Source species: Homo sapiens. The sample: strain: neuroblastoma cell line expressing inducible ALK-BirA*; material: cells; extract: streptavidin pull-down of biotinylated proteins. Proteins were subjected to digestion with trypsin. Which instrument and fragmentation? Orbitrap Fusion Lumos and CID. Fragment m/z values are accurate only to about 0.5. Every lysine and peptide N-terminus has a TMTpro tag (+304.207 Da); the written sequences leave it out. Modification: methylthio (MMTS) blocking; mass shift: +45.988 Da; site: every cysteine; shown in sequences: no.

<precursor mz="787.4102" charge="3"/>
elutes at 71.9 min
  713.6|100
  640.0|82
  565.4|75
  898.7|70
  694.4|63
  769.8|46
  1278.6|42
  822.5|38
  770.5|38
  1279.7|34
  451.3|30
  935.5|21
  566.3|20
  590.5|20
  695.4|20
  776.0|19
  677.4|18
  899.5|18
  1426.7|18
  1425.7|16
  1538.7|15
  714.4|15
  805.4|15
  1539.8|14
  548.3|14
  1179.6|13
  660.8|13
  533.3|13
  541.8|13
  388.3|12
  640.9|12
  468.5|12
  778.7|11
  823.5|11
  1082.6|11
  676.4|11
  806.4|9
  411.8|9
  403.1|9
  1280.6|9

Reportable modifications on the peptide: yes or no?
No, none.

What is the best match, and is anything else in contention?
1. LDESGEDEVFLQENK (very strong, 99%)

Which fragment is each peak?
713.6 is y9++ or b10++ | 640.0 is b9++ | 565.4 is y2 | 898.7 is b13++ | 694.4 is y3 | 769.8 is b11++ | 1278.6 is b9 | 822.5 is y4 | 1279.7 is b9 isotope | 451.3 is y1 | 935.5 is y5 | 566.3 is y2 isotope | 590.5 is b8++ | 695.4 is y3 isotope | 677.4 is y3-NH3 | 1425.7 is b10 or y9 | 1538.7 is b11 | 805.4 is y4-NH3 | 1539.8 is b11 isotope | 548.3 is y2-NH3 | 1179.6 is b8 | 533.3 is b2 | 541.8 is y6++ | 468.5 is y5++ or b6++ | 823.5 is y4 isotope | 1082.6 is y6 | 676.4 is y3-H2O | 411.8 is y4++

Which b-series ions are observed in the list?
b2, b8, b9, b11 and b13.

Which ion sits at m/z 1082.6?
Ion y6 is the peak at m/z 1082.6: the last 6 residues (FLQENK), charge 1+.